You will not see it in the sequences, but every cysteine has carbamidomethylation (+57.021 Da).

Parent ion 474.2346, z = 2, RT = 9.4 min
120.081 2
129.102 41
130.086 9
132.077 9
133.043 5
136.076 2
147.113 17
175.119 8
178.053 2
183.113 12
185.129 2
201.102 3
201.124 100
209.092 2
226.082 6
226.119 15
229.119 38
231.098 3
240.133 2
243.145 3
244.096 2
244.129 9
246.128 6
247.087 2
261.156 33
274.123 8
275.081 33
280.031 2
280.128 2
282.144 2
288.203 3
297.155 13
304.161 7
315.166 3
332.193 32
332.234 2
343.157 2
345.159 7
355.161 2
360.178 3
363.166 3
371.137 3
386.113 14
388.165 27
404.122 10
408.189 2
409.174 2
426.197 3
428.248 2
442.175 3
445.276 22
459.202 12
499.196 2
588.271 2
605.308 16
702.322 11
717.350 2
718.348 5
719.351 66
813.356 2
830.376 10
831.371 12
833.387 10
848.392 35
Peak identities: y1 +K (147.113), y2 +N (261.156), y3 +A (332.193), y4 +L (445.276), y5 +C (605.308), y6 +N (719.351), y6^2+ (360.178), y7 +E (848.392), b2 +VE (229.119), b3 +N (343.157), y1-H2O (129.102), y1-NH3 (130.086), y2-H2O (243.145), y2-NH3 (244.129), y4-NH3 (428.248), y6-NH3 (702.322), y7-H2O (830.376), y7-NH3 (831.371), a2 (201.124), a3 (315.166), int. LA (185.129), int. CL-CO (246.128), int. NC-CO (247.087), int. CL (274.123), int. NC (275.081), int. CLA (345.159), int. ENC-H2O (386.113), int. NCL (388.165), int. ENC (404.122), int. NCLA (459.202), imm(C(cam)) (133.043)
Interpretation: VENCLANK
How sure: 99%
PTMs: only the fixed ones
Molecular formula: C38H66N12O14S
Error: +0.5 ppm
Matched intensity: 81%
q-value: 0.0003
Species: Homo sapiens
Cleavage: one end was not made by the enzyme

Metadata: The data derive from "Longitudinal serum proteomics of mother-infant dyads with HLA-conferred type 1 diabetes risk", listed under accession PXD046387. Sampled organism(s): Homo sapiens. Experimental condition: material: serum; clinical group: HLA-conferred type 1 diabetes risk. Enzymatic digestion was performed using trypsin. Instrument: Q Exactive HF; fragmentation: HCD.